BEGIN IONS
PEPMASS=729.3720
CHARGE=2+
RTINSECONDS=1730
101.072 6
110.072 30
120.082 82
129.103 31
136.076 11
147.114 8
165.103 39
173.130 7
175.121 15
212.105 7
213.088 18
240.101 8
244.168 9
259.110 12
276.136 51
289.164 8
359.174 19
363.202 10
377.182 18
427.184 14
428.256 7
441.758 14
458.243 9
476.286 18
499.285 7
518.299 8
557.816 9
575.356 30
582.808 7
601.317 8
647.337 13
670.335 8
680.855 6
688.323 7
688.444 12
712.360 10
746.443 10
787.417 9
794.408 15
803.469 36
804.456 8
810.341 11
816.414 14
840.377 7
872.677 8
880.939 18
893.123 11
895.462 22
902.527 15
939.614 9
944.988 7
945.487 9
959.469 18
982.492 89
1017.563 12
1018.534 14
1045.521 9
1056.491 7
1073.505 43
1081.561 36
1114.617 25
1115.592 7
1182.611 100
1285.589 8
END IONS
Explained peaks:
- 175.121: y1 +R
- 518.299: y4 +EIT
- 647.337: y5 +E
- 794.408: y6 +F
- 895.462: y7 +T
- 982.492: y8 +S
- 1081.561: y9 +V
- 1182.611: y10 +T
- 276.136: b2 +FQ
- 377.182: b3 +T
- 582.808: y10-18(2+)
- 259.110: b2-17
- 359.174: b3-18
- 458.243: b4-18
- 101.072: Imm-Q
- 120.082: Imm-F
Top candidate: FQTVSTFEEITR - 99%
Modified residues: none; Monoisotopic mass: 1456.7198 Da; Error: +6.6 ppm; Intensity explained: 44%; Order not fixed by the main ion series: F1-Q2, E9-T11
Looks chimeric with: ARPEFSVDGNPDVDIVISTR (3+), giving y3 363.202, y4 476.286, y5 575.356, b5 601.317, y6 688.444, b7 787.417, y7 803.469, b9 959.469, y9 1017.563, b10 1073.505, y10 1114.617, b12 1285.589

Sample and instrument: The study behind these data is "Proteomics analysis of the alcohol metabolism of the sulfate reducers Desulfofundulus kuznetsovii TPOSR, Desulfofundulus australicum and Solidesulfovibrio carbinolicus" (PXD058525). Sample details: material: cells; genotype: wild type; treatment: electron donor: ethanol; dose: 20 mM; medium: sulfate basal medium with cobalt and vitamin B12; time: mid-exponential phase. Proteins were proteolysed with trypsin. Spectra were acquired by HCD fragmentation; the instrument was Orbitrap Exploris 480.